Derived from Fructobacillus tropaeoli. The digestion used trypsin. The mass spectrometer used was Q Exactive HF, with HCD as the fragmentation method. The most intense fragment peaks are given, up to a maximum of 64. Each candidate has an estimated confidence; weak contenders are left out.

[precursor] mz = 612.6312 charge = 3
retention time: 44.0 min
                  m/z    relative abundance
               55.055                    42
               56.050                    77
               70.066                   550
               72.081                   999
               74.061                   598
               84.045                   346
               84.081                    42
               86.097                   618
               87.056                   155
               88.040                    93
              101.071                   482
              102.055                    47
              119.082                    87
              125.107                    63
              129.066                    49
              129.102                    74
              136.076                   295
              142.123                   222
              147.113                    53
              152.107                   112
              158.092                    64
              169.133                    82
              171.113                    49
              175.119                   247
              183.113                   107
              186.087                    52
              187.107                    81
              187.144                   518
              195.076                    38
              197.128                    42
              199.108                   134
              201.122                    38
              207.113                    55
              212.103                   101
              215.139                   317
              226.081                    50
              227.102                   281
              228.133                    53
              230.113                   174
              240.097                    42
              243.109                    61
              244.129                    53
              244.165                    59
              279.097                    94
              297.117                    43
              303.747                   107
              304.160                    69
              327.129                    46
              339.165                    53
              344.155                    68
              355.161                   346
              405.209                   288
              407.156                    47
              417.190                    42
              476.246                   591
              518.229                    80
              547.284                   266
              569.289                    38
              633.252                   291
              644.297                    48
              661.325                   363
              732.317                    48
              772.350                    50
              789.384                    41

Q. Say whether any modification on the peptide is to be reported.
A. No, none.

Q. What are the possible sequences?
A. LTPEQYDVTQNAATER, secure

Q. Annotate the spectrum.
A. 175.119 y1, 304.160 y2, 405.209 y3, 476.246 y4, 547.284 y5, 661.325 y6, 789.384 y7, 215.139 b2, 569.289 b5, 158.092 y1-NH3, 230.113 y4-NH3++, 644.297 y6-NH3, 772.350 y7-NH3, 197.128 b2-H2O, 187.144 a2, 171.113 internal TP-CO, 183.113 internal VT-H2O, 186.087 internal NA, 199.108 internal TP, 201.122 internal VT, 227.102 internal PE, 243.109 internal QN, 244.129 internal AAT, 279.097 internal YD, 344.155 internal TQN, 355.161 internal PEQ, 407.156 internal QYD, 633.252 internal PEQYD, 732.317 internal PEQYDV, 70.066 imm. P, 72.081 imm. V, 74.061 imm. T, 84.045 imm. E-H2O, 86.097 imm. L/I, 87.056 imm. N, 88.040 imm. D, 101.071 imm. Q, 102.055 imm. E, 136.076 imm. Y